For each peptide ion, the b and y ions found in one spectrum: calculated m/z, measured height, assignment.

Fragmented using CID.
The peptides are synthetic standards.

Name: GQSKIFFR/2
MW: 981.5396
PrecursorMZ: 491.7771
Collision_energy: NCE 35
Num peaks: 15
175.1190 110 y1+
186.0873 180 b2+
273.1194 110 b3+
322.1874 160 y2+
355.7210 50 y5++
399.2371 480 y6++
401.2143 40 b4+
463.2664 130 y7++
469.2558 909 y3+
514.2984 170 b5+
582.3398 999 y4+
661.3668 40 b6+
710.4348 320 y5+
797.4669 729 y6+
808.4352 60 b7+

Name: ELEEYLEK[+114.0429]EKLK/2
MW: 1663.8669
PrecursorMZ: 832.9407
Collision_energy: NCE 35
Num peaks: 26
243.1339 30 b2+
260.1969 140 y2+
372.1765 130 b3+
388.2918 250 y3+
444.7611 20 y6++
501.2191 170 b4+
517.3344 240 y4+
582.8348 190 y8++
639.2985 40 b9++
647.3561 519 y9++
664.2825 130 b5+
703.3459 150 b10++
711.8774 659 y10++
759.4723 959 y5+
768.4194 999 y11++
777.3665 210 b6+
888.5149 739 y6+
906.4091 180 b7+
1001.5990 799 y7+
1148.5470 150 b8+
1164.6624 599 y8+
1277.5896 220 b9+
1293.7048 240 y9+
1405.6846 230 b10+
1422.7474 120 y10+
1518.7686 270 b11+

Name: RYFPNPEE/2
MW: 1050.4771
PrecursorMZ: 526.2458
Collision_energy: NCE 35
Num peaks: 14
277.1030 10 y2+
320.1717 40 b2+
339.6715 10 b5++
374.1558 709 y3+
388.1979 100 b6++
452.7192 869 b7++
467.2401 340 b3+
488.1987 40 y4+
564.2929 20 b4+
585.2515 270 y5+
678.3358 999 b5+
732.3199 30 y6+
775.3886 20 b6+
904.4312 420 b7+

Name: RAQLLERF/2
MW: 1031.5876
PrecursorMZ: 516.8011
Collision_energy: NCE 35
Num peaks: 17
166.0863 136 y1+
228.1455 23 b2+
282.6606 23 y4++
322.1874 568 y2+
356.2041 91 b3+
403.2320 45 y6++
434.2616 954 b7++
438.7505 45 y7++
451.2299 91 y3+
469.2881 227 b4+
564.3140 68 y4+
582.3722 545 b5+
677.3981 114 y5+
711.4148 999 b6+
805.4567 159 y6+
867.5159 272 b7+
876.4938 272 y7+

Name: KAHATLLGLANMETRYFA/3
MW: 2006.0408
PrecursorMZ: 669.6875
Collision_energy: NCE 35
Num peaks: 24
237.1234 40 y2+
311.6872 20 b6++
400.1867 20 y3+
453.2820 30 b9++
488.8005 70 b10++
516.2344 10 y8++
545.8220 60 b11++
551.7529 10 y9++
556.2878 50 y4+
611.3423 170 b12++
622.3671 50 b6+
657.3355 60 y5+
726.3874 50 b14++
735.4512 10 b7+
786.3781 70 y6+
804.4379 360 b15++
885.9696 999 b16++
904.4616 30 y16++
905.5567 20 b9+
917.4186 20 y7+
939.9802 20 y17++
959.5038 70 b17++
976.5938 20 b10+
1031.4615 30 y8+

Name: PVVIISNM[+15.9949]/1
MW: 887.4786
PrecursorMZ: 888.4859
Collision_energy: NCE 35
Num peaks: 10
280.0962 50 y2+
296.1969 340 b3+
367.1282 150 y3+
409.2809 849 b4+
480.2122 470 y4+
522.3650 999 b5+
593.2963 350 y5+
609.3970 440 b6+
692.3647 120 y6+
723.4399 290 b7+

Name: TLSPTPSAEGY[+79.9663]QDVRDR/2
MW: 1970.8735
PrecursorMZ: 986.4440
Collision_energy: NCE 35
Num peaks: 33
290.1459 10 y2+
446.2470 30 y3+
500.2715 20 b5+
544.7297 10 y8++
545.3154 170 y4+
609.2510 10 y9++
644.7695 40 y10++
660.3423 50 y5+
688.2855 180 y11++
736.8119 450 y12++
755.3934 30 b8+
787.3358 549 y13++
788.4009 230 y6+
835.8621 579 y14++
879.3782 999 y15++
884.4360 70 b9+
899.3882 20 b16++
935.9202 50 y16++
941.4575 10 b10+
1031.4305 30 y7+
1088.4520 310 y8+
1184.4871 20 b11+
1217.4946 90 y9+
1288.5317 90 y10+
1312.5457 20 b12+
1375.5638 80 y11+
1427.5726 120 b13+
1472.6166 260 y12+
1526.6410 10 b14+
1573.6642 20 y13+
1670.7170 30 y14+
1682.7422 30 b15+
1797.7690 100 b16+